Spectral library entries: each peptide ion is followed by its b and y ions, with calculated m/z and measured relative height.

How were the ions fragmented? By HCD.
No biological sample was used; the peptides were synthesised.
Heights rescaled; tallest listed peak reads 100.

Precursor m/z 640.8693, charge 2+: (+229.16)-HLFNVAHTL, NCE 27
132.10 (int. 2) [y1]
233.15 (int. 8) [y2]
367.23 (int. 8) [b1]
370.21 (int. 37) [y3]
371.22 (int. 13) [b4^2]
420.75 (int. 16) [b5^2]
441.25 (int. 11) [y4]
456.27 (int. 17) [b6^2]
480.31 (int. 6) [b2]
524.80 (int. 100) [b7^2]
540.31 (int. 2) [y5]
575.32 (int. 95) [b8^2]
627.38 (int. 5) [b3]
654.36 (int. 2) [y6]
741.42 (int. 10) [b4]
840.49 (int. 21) [b5]
911.53 (int. 85) [b6]
914.51 (int. 3) [y8]
1048.59 (int. 5) [b7]

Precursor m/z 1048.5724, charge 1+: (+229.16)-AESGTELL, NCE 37
245.19 (int. 3) [y2]
301.21 (int. 68) [b1]
430.25 (int. 96) [b2]
517.28 (int. 47) [b3]
574.30 (int. 42) [b4]
675.35 (int. 50) [b5]
804.39 (int. 100) [b6]
917.48 (int. 23) [b7]

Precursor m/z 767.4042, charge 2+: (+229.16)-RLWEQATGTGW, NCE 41
205.10 (int. 75) [y1]
262.12 (int. 67) [y2]
363.17 (int. 4) [y3]
386.27 (int. 42) [b1]
471.77 (int. 100) [b5^2]
499.36 (int. 14) [b2]
507.29 (int. 37) [b6^2]
521.24 (int. 1) [y5]
557.81 (int. 23) [b7^2]
586.32 (int. 28) [b8^2]
636.85 (int. 4) [b9^2]
665.36 (int. 4) [b10^2]
685.43 (int. 13) [b3]
814.48 (int. 56) [b4]
942.54 (int. 31) [b5]
1013.57 (int. 12) [b6]
1114.62 (int. 6) [b7]
1171.64 (int. 9) [b8]
1272.69 (int. 2) [b9]
1329.71 (int. 3) [b10]

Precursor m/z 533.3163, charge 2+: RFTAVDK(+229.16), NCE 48
304.18 (int. 5) [b2]
376.28 (int. 100) [y1]
405.22 (int. 6) [b3]
476.26 (int. 13) [b4]
491.30 (int. 30) [y2]
575.33 (int. 12) [b5]
590.37 (int. 18) [y3]
661.41 (int. 12) [y4]
690.36 (int. 61) [b6]
762.46 (int. 9) [y5]

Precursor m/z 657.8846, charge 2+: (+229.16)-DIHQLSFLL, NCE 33
245.19 (int. 11) [y2]
345.20 (int. 8) [b1]
362.20 (int. 100) [b4^2]
418.75 (int. 66) [b5^2]
458.28 (int. 8) [b2]
462.26 (int. 92) [b6^2]
535.80 (int. 25) [b7^2]
592.34 (int. 10) [b8^2]
595.34 (int. 34) [b3]
723.40 (int. 12) [b4]
836.48 (int. 7) [b5]
923.51 (int. 5) [b6]
1070.58 (int. 1) [b7]

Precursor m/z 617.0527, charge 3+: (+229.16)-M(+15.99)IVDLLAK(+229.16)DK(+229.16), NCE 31
376.28 (int. 41) [y1]
377.21 (int. 12) [b1]
424.78 (int. 9) [y3^2]
460.30 (int. 15) [y4^2]
490.29 (int. 7) [b2]
491.30 (int. 11) [y2]
516.84 (int. 11) [y5^2]
573.39 (int. 100) [y6^2]
589.36 (int. 4) [b3]
630.90 (int. 11) [y7^2]
679.93 (int. 11) [b8^2]
680.43 (int. 24) [y8^2]
704.39 (int. 28) [b4]
736.98 (int. 30) [y9^2]
737.44 (int. 45) [b9^2]
817.47 (int. 5) [b5]
919.60 (int. 6) [y4]
930.55 (int. 4) [b6]
1001.59 (int. 2) [b7]
1260.79 (int. 2) [y7]
1472.95 (int. 2) [y9]

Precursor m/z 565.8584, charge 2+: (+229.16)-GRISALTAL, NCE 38
132.10 (int. 33) [y1]
203.14 (int. 41) [y2]
287.19 (int. 1) [b1]
304.19 (int. 6) [y3]
322.21 (int. 9) [b4^2]
357.73 (int. 24) [b5^2]
414.27 (int. 39) [b6^2]
443.29 (int. 24) [b2]
464.79 (int. 100) [b7^2]
488.31 (int. 1) [y5]
500.31 (int. 62) [b8^2]
643.41 (int. 2) [b4]
714.45 (int. 10) [b5]
827.53 (int. 12) [b6]
928.58 (int. 9) [b7]
999.61 (int. 4) [b8]

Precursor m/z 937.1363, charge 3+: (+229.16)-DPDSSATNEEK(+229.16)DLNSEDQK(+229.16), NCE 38
345.20 (int. 100) [b1]
376.28 (int. 16) [y1]
442.25 (int. 2) [b2]
504.33 (int. 58) [y2]
557.28 (int. 42) [b3]
619.36 (int. 10) [y3]
644.31 (int. 5) [b4]
731.34 (int. 6) [b5]
748.40 (int. 5) [y4]
767.93 (int. 9) [y9^2]
802.38 (int. 5) [b6]
816.91 (int. 4) [b11^2]
832.45 (int. 8) [y10^2]
835.44 (int. 10) [y5]
874.42 (int. 27) [b12^2]
896.97 (int. 3) [y11^2]
903.43 (int. 4) [b7]
930.97 (int. 2) [b13^2]
949.48 (int. 9) [y6]
953.99 (int. 4) [y12^2]
987.99 (int. 5) [b14^2]
1004.52 (int. 3) [y13^2]
1017.47 (int. 4) [b8]
1031.50 (int. 3) [b15^2]
1040.03 (int. 3) [y14^2]
1062.56 (int. 14) [y7]
1083.55 (int. 3) [y15^2]
1096.02 (int. 3) [b16^2]
1127.07 (int. 11) [y16^2]
1146.51 (int. 4) [b9]
1153.54 (int. 13) [b17^2]
1177.59 (int. 5) [y8]
1217.57 (int. 2) [b18^2]
1233.11 (int. 19) [y18^2]
1275.55 (int. 2) [b10]

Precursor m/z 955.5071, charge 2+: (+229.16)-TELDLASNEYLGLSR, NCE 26
175.12 (int. 20) [y1]
262.15 (int. 7) [y2]
331.22 (int. 15) [b1]
432.26 (int. 13) [y4]
460.26 (int. 28) [b2]
545.34 (int. 10) [y5]
573.34 (int. 19) [b3]
688.37 (int. 100) [b4]
708.40 (int. 23) [y6]
801.46 (int. 26) [b5]
872.49 (int. 22) [b6]
1038.52 (int. 17) [y9]
1109.56 (int. 15) [y10]
1202.61 (int. 12) [b9]
1222.64 (int. 45) [y11]
1337.67 (int. 11) [y12]
1365.67 (int. 6) [b10]
1478.76 (int. 7) [b11]

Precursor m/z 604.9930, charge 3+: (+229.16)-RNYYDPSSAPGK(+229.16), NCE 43
193.64 (int. 23) [b1^2]
250.66 (int. 40) [b2^2]
265.68 (int. 10) [y3^2]
332.19 (int. 14) [b3^2]
376.28 (int. 44) [y1]
386.27 (int. 17) [b1]
413.72 (int. 9) [b4^2]
433.30 (int. 100) [y2]
471.24 (int. 80) [b5^2]
500.31 (int. 11) [b2]
519.76 (int. 4) [b6^2]
530.35 (int. 88) [y3]
563.28 (int. 3) [b7^2]
601.39 (int. 7) [y4]
642.31 (int. 4) [b9^2]
663.38 (int. 14) [b3]
688.42 (int. 6) [y5]
714.35 (int. 2) [y11^2]
775.45 (int. 4) [y6]
826.44 (int. 13) [b4]
872.50 (int. 3) [y7]
941.47 (int. 37) [b5]

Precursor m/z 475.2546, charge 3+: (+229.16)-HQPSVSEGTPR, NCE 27
175.12 (int. 17) [y1]
248.15 (int. 35) [b2^2]
296.67 (int. 9) [b3^2]
323.66 (int. 15) [y6^2]
340.19 (int. 72) [b4^2]
367.23 (int. 30) [b1]
389.72 (int. 13) [b5^2]
430.24 (int. 35) [y4]
433.24 (int. 16) [b6^2]
465.24 (int. 38) [y9^2]
495.29 (int. 63) [b2]
559.28 (int. 31) [y5]
646.32 (int. 100) [y6]
745.38 (int. 31) [y7]
778.44 (int. 11) [b5]
832.42 (int. 11) [y8]
929.47 (int. 16) [y9]

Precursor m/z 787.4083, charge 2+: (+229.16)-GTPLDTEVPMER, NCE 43
175.12 (int. 100) [y1]
287.19 (int. 64) [b1]
304.16 (int. 10) [y2]
388.24 (int. 68) [b2]
532.25 (int. 35) [y4]
598.38 (int. 17) [b4]
631.32 (int. 25) [y5]
713.40 (int. 65) [b5]
760.37 (int. 4) [y6]
814.45 (int. 10) [b6]
861.41 (int. 24) [y7]
943.49 (int. 14) [b7]
1186.58 (int. 3) [y10]

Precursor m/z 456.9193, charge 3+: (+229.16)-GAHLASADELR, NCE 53
175.12 (int. 30) [y1]
248.15 (int. 7) [b3^2]
287.19 (int. 70) [b1]
288.20 (int. 23) [y2]
358.23 (int. 100) [b2]
417.25 (int. 6) [y3]
495.29 (int. 18) [b3]
690.34 (int. 1) [y6]